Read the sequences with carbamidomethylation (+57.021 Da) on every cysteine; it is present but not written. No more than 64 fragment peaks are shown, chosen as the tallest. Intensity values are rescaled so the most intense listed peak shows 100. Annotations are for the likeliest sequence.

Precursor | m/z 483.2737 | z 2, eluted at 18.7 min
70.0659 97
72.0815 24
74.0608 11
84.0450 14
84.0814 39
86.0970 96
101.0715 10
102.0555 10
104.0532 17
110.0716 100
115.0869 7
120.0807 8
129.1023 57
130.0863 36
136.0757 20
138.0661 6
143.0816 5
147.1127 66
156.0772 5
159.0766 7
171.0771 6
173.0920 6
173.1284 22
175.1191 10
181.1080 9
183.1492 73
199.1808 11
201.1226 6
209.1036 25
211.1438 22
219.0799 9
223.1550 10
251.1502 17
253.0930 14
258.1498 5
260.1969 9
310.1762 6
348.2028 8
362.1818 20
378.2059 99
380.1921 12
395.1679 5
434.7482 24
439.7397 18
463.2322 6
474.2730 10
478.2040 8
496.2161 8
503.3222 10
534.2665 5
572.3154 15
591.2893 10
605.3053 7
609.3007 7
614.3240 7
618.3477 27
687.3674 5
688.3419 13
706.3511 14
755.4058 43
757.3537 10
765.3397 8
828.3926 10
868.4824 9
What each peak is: 147.1127 y1 | 260.1969 y2 | 503.3222 y5 | 618.3477 y6 | 755.4058 y7 | 378.2059 y7++ | 868.4824 y8 | 434.7482 y8++ | 211.1438 b2 | 348.2028 b3 | 463.2322 b4 | 534.2665 b5 | 605.3053 b6 | 706.3511 b7 | 129.1023 y1-H2O | 130.0863 y1-NH3 | 688.3419 b7-H2O | 183.1492 a2 | 474.2730 parent-H2O++ | 115.0869 AA-CO internal | 143.0816 AA internal | 173.0920 AT internal | 223.1550 LH-CO internal | 251.1502 LH internal | 253.0930 HD internal | 395.1679 HDAA internal | 70.0659 immonium P | 74.0608 immonium T | 84.0814 immonium K-NH3 | 86.0970 immonium L/I | 110.0716 immonium H
Ranked matches:
1) PLHDAATIK (prob. 99%)
PTMs: none
Formula: C43H72N12O13
Monoisotopic mass: 964.5342 Da
Mass error: -1.4 ppm
Explained intensity: 72%
Bond coverage: 8 of 8
Observed mass: 964.533 Da
Order not fixed by the main ion series: none

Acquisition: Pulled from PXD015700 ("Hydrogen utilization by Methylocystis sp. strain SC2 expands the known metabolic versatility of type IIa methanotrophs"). Derived from Methylocystis hydrogenophila. Cell pellets lysed by sonication in 2% sodium deoxycholate with TCEP at 95 °C, alkylated with iodoacetamide, digested with LysC and trypsin, SDC removed with TFA, C18 desalted; label-free LC-MS/MS on Q Exactive. The sample: strain: SC2; material: cells. Proteins were subjected to digestion with trypsin. Instrument: Q Exactive.